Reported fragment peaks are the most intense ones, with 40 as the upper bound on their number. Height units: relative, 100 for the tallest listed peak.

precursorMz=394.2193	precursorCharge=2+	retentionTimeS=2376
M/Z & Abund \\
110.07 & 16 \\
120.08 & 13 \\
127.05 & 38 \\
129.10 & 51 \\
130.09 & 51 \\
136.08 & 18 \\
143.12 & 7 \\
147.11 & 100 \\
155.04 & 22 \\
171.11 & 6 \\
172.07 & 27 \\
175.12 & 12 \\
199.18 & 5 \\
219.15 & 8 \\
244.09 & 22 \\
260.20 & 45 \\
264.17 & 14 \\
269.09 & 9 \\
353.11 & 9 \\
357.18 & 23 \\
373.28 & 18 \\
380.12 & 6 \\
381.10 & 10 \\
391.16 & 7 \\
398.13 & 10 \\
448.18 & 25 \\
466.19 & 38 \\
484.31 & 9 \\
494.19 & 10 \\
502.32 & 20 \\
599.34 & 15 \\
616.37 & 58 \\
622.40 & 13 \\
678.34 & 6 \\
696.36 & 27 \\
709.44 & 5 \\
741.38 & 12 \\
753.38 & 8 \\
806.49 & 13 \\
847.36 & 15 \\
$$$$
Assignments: 129.10 [y1-H2O], 130.09 [y1-NH3], 147.11 [y1], 155.04 [b2-NH3], 172.07 [b2], 244.09 [NE internal], 260.20 [y2], 269.09 [b3-NH3], 357.18 [NEL internal], 373.28 [y3], 398.13 [b4-NH3], 484.31 [y4-H2O], 502.32 [y4], 599.34 [y5-NH3], 616.37 [y5]
Likeliest peptide: GNNELLK
Match probability: 98%
Not ruled out: nothing close
PTMs: none; Elemental formula: C33H58N10O12; Intensity explained: 59%; Bonds covered: 5 of 6; Neutral mass: 786.424 Da

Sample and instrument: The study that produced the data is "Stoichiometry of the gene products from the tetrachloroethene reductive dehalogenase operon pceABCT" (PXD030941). Proteins were proteolysed with trypsin. The experiment used Orbitrap Exploris 480 as its mass spectrometer.